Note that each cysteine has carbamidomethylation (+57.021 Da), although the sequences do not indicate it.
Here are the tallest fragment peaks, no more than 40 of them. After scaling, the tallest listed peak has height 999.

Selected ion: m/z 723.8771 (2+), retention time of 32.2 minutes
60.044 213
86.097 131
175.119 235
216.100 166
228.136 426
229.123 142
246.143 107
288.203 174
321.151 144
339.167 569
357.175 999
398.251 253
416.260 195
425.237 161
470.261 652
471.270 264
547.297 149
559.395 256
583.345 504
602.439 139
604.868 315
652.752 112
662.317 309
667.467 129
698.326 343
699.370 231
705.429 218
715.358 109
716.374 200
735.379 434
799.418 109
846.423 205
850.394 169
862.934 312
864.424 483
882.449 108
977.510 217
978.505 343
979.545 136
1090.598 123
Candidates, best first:
1) [+27.9949]-LSQLLESTMQIR [highly likely, 90%]
PTMs: formylation on the N-terminus
Monoisotopic mass: 1445.7548 Da
Backbone bonds with an ion: 9 of 11
Measured neutral mass: 1445.740 Da
What each peak is:
mz,ion
175.119,y1 +R
288.203,y2 +I
416.260,y3 +Q
547.297,y4 +M
735.379,y6 +ST
864.424,y7 +E
977.510,y8 +L
1090.598,y9 +L
357.175,b3 +[+27.9949]-LSQ
470.261,b4 +L
583.345,b5 +L
799.418,b7 +ES
398.251,y3-H2O
846.423,y7-H2O
339.167,b3-H2O
882.449,b8-H2O
216.100,SQ internal
60.044,imm(S)
86.097,imm(L/I)

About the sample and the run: Enzymatic digestion was performed using trypsin. Ions fragmented via CID.